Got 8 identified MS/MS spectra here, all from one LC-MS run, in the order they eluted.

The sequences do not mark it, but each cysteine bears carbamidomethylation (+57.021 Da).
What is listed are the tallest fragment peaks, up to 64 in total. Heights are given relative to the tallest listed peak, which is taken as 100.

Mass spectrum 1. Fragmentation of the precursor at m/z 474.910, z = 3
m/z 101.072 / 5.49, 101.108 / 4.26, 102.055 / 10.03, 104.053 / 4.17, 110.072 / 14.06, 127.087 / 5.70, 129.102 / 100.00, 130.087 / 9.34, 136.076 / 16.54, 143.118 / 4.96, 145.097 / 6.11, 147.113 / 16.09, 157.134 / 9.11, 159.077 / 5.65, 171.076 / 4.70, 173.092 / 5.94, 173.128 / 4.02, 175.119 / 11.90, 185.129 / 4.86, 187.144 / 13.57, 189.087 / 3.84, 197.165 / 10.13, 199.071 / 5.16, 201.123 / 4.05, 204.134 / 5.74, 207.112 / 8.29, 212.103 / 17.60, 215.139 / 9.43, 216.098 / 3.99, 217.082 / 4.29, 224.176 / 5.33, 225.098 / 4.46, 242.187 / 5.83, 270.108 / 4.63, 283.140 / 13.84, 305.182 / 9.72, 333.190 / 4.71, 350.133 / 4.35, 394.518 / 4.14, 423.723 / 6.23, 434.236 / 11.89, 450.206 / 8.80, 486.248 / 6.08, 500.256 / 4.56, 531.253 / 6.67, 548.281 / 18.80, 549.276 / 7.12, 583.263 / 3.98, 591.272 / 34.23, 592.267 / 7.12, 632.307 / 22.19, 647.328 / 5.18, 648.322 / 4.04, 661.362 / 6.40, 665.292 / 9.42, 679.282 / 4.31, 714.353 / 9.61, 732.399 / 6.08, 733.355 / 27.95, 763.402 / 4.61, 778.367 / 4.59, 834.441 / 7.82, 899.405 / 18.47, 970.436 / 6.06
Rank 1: KLPNAPHCAETGK (confidence 99%)
Observed mass: 1421.708 Da
Peak assignments: {"129.102": "y1-H2O", "591.272": "y11++", "899.405": "y8", "147.113": "y1", "110.072": "Imm-H", "283.140": "internal PNA", "102.055": "Imm-E", "305.182": "y3", "665.292": "y6", "130.087": "y1-NH3", "450.206": "y8++", "486.248": "b9-H2O++", "970.436": "y9", "242.187": "b2", "204.134": "y2", "224.176": "b2-H2O", "101.108": "a1", "394.518": "y11+++"}

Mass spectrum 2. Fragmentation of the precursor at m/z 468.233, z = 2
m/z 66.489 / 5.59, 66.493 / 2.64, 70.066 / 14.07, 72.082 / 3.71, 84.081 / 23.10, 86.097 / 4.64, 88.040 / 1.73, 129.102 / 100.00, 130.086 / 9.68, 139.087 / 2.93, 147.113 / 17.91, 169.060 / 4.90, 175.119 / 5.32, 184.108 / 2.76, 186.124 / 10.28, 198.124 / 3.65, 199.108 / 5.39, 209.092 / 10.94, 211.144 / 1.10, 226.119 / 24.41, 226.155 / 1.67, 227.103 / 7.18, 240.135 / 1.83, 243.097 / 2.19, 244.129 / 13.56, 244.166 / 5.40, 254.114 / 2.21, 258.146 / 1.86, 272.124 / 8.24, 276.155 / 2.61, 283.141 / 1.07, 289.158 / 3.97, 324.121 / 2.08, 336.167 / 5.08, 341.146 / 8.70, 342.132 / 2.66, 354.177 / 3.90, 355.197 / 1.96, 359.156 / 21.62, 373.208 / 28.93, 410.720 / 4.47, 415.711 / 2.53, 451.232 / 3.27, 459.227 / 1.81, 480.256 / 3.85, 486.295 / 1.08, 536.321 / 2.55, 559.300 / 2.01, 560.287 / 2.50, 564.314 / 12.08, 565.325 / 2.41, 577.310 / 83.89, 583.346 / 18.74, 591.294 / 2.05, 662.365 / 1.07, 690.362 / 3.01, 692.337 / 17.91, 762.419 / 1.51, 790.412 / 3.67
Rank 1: DKDPSAFR (confidence 99%)
Observed mass: 934.451 Da
Peak assignments: {"577.310": "y5", "226.119": "b2-H2O", "84.081": "Imm-K-NH3", "359.156": "b3", "692.337": "y6", "70.066": "Imm-P", "244.129": "b2", "341.146": "b3-H2O", "272.124": "b5++", "227.103": "b2-NH3", "175.119": "y1", "410.720": "y7++", "289.158": "y5++", "480.256": "y4", "342.132": "b3-NH3", "560.287": "y5-NH3", "559.300": "y5-H2O", "459.227": "p-H2O++", "88.040": "a1"}

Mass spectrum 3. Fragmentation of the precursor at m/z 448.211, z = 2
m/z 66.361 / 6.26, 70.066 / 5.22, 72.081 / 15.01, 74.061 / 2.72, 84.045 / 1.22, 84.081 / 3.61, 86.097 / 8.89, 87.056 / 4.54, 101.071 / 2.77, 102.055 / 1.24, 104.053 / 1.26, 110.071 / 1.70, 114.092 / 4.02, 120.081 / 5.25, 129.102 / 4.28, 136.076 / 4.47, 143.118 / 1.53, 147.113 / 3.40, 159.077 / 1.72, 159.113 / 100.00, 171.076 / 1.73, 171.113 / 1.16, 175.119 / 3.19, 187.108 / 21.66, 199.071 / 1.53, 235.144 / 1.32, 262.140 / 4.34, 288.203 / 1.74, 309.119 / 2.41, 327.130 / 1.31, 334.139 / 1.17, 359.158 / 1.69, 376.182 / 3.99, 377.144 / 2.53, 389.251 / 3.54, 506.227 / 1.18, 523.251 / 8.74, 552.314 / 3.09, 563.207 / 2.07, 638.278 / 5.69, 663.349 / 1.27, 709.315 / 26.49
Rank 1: SVADFNDK (confidence 99%)
Observed mass: 894.407 Da
Peak assignments: {"159.113": "a2", "709.315": "y6", "187.108": "b2", "72.081": "Imm-V", "523.251": "y4", "638.278": "y5", "120.081": "Imm-F", "87.056": "Imm-N", "262.140": "y2", "129.102": "y1-H2O", "376.182": "y3", "84.081": "Imm-K-NH3", "147.113": "y1", "377.144": "internal DFN", "359.158": "y3-NH3", "143.118": "internal VA-CO", "506.227": "y4-NH3", "334.139": "internal ADF", "171.113": "internal VA"}

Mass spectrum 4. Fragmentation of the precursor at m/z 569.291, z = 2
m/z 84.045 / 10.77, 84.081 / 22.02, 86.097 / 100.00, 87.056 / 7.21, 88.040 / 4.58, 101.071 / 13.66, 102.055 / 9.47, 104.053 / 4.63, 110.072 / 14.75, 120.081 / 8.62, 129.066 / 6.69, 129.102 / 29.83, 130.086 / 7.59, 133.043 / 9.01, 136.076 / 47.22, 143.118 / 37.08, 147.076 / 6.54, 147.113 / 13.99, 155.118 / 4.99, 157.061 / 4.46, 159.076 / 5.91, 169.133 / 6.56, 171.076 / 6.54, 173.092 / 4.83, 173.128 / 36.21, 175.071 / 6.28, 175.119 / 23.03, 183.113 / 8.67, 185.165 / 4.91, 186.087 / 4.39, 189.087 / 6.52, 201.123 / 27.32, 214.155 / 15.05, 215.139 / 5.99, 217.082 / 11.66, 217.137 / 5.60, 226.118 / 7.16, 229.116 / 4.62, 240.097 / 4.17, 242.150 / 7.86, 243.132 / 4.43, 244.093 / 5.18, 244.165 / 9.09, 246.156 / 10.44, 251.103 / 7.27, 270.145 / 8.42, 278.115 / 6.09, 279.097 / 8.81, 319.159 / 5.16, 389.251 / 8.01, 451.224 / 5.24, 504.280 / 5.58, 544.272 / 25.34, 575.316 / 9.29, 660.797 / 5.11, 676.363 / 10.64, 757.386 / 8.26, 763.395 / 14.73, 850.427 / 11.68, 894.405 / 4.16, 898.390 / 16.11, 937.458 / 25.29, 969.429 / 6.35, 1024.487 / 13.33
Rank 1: LSSSSTADTLR (confidence 99%)
Observed mass: 1136.567 Da
Peak assignments: {"86.097": "Imm-L/I", "173.128": "a2", "201.123": "b2", "937.458": "y9", "175.119": "y1", "763.395": "y7", "1024.487": "y10", "850.427": "y8", "676.363": "y6", "575.316": "y5", "183.113": "b2-H2O", "270.145": "b3-H2O", "389.251": "y3", "504.280": "y4", "88.040": "Imm-D"}

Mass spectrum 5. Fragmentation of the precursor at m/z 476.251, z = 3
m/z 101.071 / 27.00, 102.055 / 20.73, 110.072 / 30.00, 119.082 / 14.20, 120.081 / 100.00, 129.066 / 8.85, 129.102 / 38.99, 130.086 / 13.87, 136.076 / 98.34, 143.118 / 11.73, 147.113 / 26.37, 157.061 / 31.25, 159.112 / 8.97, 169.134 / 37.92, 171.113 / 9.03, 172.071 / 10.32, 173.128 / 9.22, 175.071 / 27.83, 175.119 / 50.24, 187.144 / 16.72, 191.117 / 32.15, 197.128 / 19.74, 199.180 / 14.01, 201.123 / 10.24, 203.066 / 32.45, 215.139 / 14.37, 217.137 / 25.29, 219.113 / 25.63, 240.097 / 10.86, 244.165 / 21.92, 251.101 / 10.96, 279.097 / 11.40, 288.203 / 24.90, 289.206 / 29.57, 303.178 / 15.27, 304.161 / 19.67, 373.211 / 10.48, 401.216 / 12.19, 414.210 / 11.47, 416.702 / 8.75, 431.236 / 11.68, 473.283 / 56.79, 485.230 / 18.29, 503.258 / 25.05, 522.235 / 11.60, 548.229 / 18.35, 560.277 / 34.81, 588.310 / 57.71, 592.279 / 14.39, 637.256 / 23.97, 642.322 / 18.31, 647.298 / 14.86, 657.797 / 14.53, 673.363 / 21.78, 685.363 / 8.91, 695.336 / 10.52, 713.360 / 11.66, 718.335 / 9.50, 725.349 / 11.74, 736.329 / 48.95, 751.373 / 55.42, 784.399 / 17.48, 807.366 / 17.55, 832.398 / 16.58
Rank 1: QLQQQQLEQQR (confidence 90%)
Observed mass: 1425.731 Da
Peak assignments: {"175.119": "y1", "560.277": "y4", "101.071": "a1", "673.363": "y5", "102.055": "Imm-E", "784.399": "y6-NH3", "303.178": "y2", "401.216": "y6++", "431.236": "y3", "414.210": "y3-NH3"}

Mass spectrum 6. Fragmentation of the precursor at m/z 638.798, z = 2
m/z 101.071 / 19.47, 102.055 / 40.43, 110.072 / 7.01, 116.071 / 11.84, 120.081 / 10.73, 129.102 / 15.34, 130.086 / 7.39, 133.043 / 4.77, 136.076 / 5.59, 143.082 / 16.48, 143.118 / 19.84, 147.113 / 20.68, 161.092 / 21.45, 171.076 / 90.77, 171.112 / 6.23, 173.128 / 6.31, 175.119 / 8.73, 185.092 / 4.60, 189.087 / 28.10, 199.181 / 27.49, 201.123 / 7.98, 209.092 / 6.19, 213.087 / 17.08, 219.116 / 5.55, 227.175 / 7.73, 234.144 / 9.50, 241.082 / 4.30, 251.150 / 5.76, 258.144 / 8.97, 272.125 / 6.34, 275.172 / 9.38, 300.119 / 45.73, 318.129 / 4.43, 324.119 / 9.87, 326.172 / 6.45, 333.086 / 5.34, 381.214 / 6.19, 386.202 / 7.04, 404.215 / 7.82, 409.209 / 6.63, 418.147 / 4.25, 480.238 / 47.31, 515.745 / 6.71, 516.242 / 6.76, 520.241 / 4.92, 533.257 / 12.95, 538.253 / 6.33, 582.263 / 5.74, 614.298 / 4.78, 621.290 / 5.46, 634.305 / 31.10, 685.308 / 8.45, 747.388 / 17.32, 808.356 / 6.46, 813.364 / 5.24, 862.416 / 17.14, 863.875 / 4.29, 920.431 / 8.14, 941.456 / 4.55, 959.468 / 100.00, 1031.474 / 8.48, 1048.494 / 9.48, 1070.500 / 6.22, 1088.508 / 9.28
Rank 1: STEPDLTEEQK (confidence 99%)
Observed mass: 1275.581 Da
Peak assignments: {"959.468": "y8", "171.076": "b2-H2O", "480.238": "y8++", "300.119": "b3-H2O", "102.055": "Imm-E", "634.305": "y5", "189.087": "b2", "161.092": "a2", "147.113": "y1", "101.071": "Imm-Q", "747.388": "y6", "862.416": "y7", "213.087": "internal PD", "129.102": "y1-H2O", "533.257": "y4", "275.172": "y2", "1088.508": "y9", "258.144": "y2-NH3", "685.308": "internal PDLTEE", "404.215": "y3", "130.086": "y1-NH3", "386.202": "y3-H2O", "326.172": "internal PDL", "1070.500": "y9-H2O", "185.092": "internal PD-CO", "941.456": "y8-H2O", "318.129": "b3"}

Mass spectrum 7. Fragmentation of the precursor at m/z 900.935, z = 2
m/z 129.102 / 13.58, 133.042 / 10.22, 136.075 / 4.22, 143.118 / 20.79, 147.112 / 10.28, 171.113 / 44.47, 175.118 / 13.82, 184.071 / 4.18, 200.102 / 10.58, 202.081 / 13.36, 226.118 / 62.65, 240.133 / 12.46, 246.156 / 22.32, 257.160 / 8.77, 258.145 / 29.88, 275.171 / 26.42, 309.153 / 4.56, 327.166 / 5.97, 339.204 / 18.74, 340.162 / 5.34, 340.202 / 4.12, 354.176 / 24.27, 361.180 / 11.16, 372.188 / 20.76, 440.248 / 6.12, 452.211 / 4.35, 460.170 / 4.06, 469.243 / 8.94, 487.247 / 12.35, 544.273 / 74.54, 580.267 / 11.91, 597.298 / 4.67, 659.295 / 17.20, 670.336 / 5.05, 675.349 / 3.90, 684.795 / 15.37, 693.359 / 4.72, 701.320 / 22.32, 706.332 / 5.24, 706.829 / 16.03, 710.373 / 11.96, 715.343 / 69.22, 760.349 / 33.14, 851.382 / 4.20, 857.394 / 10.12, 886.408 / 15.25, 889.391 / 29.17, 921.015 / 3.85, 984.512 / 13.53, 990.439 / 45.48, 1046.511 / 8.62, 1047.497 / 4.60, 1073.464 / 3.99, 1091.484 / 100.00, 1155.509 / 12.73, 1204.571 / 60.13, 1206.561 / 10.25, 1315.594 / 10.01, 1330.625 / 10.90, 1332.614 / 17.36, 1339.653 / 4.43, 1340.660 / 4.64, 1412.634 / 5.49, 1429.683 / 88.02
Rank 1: VASNPQLTTETDGPDQK (confidence 99%)
Observed mass: 1799.855 Da
Peak assignments: {"1091.484": "y10", "1429.683": "y13", "544.273": "y5", "715.343": "y13++", "226.118": "internal PQ", "1204.571": "y11", "990.439": "y9", "171.113": "b2", "760.349": "y7", "258.145": "b3", "889.391": "y8", "275.171": "y2", "354.176": "b4-H2O", "143.118": "a2", "372.188": "b4", "339.204": "internal PQL", "1332.614": "y12", "659.295": "y6", "706.829": "y13-NH3++", "129.102": "y1-H2O", "202.081": "internal SN", "240.133": "b3-H2O", "487.247": "y4", "580.267": "b6-NH3", "147.112": "y1", "1315.594": "y12-NH3", "469.243": "b5", "257.160": "y2-H2O", "440.248": "internal PQLT", "340.162": "internal NPQ", "706.332": "y13-H2O++", "670.336": "internal PQLTTE", "693.359": "b7-NH3", "597.298": "b6", "452.211": "b5-NH3", "184.071": "internal SN-H2O", "1073.464": "y10-H2O"}

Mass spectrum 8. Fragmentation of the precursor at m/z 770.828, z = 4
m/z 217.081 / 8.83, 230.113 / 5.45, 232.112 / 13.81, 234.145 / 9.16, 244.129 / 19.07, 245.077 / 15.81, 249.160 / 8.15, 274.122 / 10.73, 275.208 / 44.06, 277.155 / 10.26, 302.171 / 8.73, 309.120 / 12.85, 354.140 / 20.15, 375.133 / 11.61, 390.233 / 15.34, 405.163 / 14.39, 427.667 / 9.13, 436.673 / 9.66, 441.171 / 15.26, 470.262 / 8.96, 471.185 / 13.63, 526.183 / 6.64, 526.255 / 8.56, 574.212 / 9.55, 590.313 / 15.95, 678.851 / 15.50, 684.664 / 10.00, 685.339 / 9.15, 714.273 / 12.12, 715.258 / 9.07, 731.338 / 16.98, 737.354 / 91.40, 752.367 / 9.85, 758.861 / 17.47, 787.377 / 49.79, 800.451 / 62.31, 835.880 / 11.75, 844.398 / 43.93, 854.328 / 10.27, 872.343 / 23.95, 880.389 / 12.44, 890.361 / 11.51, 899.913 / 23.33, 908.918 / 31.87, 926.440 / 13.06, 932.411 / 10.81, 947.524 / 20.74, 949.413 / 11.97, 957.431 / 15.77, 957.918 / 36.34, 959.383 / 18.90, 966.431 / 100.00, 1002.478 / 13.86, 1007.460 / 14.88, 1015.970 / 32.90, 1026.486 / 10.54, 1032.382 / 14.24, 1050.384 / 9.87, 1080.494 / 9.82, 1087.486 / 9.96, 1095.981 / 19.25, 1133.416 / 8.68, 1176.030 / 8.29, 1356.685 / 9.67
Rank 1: EGANSDGTGTCVDENGCGNTHFPIAEDKK (confidence 99%)
Observed mass: 3079.283 Da
Peak assignments: {"966.431": "y17++", "800.451": "y7", "787.377": "y14++", "275.208": "y2", "844.398": "y15++", "957.918": "y17-NH3++", "1015.970": "y18++", "908.918": "y16++", "872.343": "b10-H2O", "899.913": "y16-H2O++", "947.524": "y8", "354.140": "b4-H2O", "1095.981": "y19++", "244.129": "internal DK", "758.861": "y13++", "590.313": "y5", "245.077": "internal DE", "957.431": "y17-H2O++", "678.851": "y12++", "390.233": "y3", "441.171": "b5-H2O", "1007.460": "y18-NH3++", "1032.382": "b11-H2O", "714.273": "b8-H2O", "835.880": "y15-NH3++", "375.133": "internal CVD", "890.361": "b10", "1087.486": "y19-NH3++", "1050.384": "b11", "1356.685": "y12", "574.212": "b6", "715.258": "b8-NH3", "217.081": "internal DE-CO", "230.113": "a3"}

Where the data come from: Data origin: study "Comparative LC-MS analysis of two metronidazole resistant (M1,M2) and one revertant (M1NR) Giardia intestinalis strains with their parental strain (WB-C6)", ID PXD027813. Organism: Giardia lamblia ATCC 50803. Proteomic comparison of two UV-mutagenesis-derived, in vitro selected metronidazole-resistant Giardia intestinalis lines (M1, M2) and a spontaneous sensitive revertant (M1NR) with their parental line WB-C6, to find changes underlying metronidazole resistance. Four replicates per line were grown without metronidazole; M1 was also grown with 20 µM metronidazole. Sample conditions: material: trophozoite cells; medium: TYI-S-33; strain: WB-C6; genotype: parental, metronidazole sensitive. Protein digestion was performed with trypsin. Instrument: Q Exactive Plus, HCD.